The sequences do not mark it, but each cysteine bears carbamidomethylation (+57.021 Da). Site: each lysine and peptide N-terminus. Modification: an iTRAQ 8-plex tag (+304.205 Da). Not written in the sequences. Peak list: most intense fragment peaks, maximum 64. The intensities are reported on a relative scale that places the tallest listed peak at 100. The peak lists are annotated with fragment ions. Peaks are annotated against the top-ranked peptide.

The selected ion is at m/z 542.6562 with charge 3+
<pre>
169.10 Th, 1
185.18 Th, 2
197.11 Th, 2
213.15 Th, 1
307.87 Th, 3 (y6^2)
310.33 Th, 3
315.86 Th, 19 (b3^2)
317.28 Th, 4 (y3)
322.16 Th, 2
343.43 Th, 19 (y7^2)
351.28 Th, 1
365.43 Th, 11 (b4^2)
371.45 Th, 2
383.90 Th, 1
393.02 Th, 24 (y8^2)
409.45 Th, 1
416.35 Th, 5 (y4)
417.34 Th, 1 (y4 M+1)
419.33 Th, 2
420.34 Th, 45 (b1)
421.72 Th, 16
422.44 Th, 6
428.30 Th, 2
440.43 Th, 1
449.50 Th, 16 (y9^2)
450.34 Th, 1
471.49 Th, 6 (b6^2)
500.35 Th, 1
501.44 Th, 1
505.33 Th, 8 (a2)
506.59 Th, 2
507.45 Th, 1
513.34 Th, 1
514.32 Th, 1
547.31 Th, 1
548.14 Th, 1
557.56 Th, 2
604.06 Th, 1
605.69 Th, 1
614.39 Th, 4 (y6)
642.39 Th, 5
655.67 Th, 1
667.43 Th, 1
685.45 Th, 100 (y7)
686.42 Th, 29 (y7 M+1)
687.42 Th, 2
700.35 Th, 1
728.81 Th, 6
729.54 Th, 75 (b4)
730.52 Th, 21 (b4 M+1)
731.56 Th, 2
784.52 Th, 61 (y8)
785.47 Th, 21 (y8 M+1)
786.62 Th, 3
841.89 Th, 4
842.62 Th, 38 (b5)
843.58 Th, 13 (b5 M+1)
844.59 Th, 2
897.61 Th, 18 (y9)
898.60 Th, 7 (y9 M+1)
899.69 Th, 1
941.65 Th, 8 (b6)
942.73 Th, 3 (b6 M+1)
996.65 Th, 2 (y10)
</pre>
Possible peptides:
1. DIPVLVAT[Dehydrated]DVAAR: 0.60
2. DIPVLVATD[Dehydrated]VAAR: 0.30
The fragments leave the site open.
Observed mass: 1624.947 Da

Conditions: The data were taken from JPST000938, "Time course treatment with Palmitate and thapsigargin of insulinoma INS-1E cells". The sample was obtained from Rattus rattus. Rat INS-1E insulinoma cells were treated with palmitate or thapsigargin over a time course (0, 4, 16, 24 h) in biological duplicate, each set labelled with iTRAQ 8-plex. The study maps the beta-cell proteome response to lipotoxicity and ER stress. Recorded for this sample: material: INS-1E insulinoma cells; strain: INS-1E. enzyme=trypsin. Precursors were fragmented using CID; instrument: LTQ Orbitrap Velos. Low-resolution MS/MS; allow 0.5 m/z on fragment masses.